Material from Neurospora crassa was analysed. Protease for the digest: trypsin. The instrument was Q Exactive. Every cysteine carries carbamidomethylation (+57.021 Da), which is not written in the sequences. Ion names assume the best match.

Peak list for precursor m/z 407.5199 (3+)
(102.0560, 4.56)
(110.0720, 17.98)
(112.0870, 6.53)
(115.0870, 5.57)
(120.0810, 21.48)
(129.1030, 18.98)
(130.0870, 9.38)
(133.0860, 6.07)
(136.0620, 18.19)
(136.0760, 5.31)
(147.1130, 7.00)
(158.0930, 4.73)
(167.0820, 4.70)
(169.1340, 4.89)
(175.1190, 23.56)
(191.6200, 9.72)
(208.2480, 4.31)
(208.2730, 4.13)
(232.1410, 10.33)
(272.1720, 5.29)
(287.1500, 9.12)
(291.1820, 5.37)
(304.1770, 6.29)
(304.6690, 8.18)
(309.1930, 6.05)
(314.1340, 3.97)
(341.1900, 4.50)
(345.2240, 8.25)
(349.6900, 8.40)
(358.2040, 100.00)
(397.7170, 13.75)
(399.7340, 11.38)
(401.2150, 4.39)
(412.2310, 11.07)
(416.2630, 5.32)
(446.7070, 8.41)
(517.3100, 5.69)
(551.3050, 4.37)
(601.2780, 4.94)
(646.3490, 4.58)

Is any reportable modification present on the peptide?
Yes. Reportable: phosphorylation on S3.

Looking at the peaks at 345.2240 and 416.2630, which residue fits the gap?
A difference of 71.0390 is observed; it matches alanine (A), residue mass 71.0371.

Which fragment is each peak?
175.1190 is y1+ +R, 232.1410 is y2+ +G, 345.2240 is y3+ +L, 416.2630 is y4+ +A, 517.3100 is y5+ +T, 646.3490 is y6+ +E, 158.0930 is y1-NH3+, 102.0560 is imm E, 110.0720 is imm H, 112.0870 is imm R-NH3

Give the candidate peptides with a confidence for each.
#1 NGS(ph)VHETALGR (99%)

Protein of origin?
Autophagy-related protein 11 (apg-8, Q7S055), residues 534 to 544.

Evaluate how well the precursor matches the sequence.
Error in ppm: +2.6 (calculated m/z 407.5188).

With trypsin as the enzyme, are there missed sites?
None.